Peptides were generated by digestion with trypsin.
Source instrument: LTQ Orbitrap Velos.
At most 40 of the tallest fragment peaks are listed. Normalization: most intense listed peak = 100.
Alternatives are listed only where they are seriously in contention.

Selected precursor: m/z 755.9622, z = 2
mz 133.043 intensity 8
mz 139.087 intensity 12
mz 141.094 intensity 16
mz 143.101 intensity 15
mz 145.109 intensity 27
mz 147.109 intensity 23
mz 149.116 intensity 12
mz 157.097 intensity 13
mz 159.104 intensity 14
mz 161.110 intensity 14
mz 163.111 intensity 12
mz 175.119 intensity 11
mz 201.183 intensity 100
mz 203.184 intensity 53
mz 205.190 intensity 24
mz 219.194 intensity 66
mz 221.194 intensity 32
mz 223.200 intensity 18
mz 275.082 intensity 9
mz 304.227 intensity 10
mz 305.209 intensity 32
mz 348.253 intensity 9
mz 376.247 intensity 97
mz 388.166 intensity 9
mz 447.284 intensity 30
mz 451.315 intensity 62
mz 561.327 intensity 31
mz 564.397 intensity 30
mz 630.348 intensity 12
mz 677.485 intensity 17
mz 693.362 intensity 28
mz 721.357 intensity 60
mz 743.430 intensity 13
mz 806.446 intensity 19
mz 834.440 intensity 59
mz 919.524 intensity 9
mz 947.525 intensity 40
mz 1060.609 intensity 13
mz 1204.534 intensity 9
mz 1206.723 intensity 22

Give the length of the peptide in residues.
8 amino acid residues.

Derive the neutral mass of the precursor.
1509.910 Da, where the mass equals 2 times (m/z − 1.00728).

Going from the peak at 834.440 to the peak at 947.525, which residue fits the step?
For a gap of 113.085, the match is leucine or isoleucine (L/I), with residue mass 113.084.

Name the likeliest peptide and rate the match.
[+304.2054]-AANC[+57.0215]LLLK[+304.2054]
Assignment confidence: 0.99

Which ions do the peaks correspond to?
376.247 b1
451.315 y1
721.357 b4
834.440 b5
947.525 b6
305.209 intact tag
561.327 b3
447.284 b2
564.397 y2
693.362 a4
806.446 a5
677.485 y3
1060.609 b7
275.082 internal NC[+57.0215]
388.166 internal NC[+57.0215]L
919.524 a6
348.253 a1
133.043 Imm-C(cam)

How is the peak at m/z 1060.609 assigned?
Peak m/z 1060.609 -> b7: the first 7 residues (AANCLLL), charge 1+.

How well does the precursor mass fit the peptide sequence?
Computed m/z 755.9654, giving -4.2 ppm error.

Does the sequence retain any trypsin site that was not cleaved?
Count: 0.